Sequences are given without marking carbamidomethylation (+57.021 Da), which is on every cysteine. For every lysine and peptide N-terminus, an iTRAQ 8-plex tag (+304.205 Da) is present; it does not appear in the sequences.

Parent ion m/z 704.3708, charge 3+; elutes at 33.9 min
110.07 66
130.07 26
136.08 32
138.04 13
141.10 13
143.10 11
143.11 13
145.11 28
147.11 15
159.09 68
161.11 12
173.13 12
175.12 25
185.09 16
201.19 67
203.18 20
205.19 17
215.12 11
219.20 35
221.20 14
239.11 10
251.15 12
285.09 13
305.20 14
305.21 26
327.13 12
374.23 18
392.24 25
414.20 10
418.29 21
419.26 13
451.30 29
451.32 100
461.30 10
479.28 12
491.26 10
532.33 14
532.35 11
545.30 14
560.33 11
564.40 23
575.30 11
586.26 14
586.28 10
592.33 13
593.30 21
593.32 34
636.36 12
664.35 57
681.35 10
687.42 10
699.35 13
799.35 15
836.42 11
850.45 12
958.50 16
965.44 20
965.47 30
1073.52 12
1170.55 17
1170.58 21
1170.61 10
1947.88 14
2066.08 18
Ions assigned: Imm-H at 110.07, Imm-W at 159.09, y1 at 175.12, cleaved tag at 305.21, b1 at 418.29, y4 at 545.30, b3-H2O at 687.42, y8 at 958.50, y9 at 1073.52, y10 at 1170.58
ID: IWTVHPDNIADQLER - good, 90%
Modifications: only the fixed ones
Share of listed intensity explained: 21%
Measured neutral mass: 2110.091 Da

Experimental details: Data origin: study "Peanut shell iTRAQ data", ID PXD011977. The sample is from Arachis hypogaea. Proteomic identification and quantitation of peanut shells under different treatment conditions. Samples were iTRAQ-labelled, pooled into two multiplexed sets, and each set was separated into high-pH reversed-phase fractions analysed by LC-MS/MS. iTRAQ-labelled peptides pooled, fractionated by high-pH (pH 9.8) reversed-phase HPLC on a Prominence system, fractions analysed on a TripleTOF 5600. Sample details: run type: fraction series; material: shell; extract: high-pH reversed-phase peptide fraction; itraq channels: mixed treatment conditions. Digest: trypsin. Measured on TripleTOF 5600.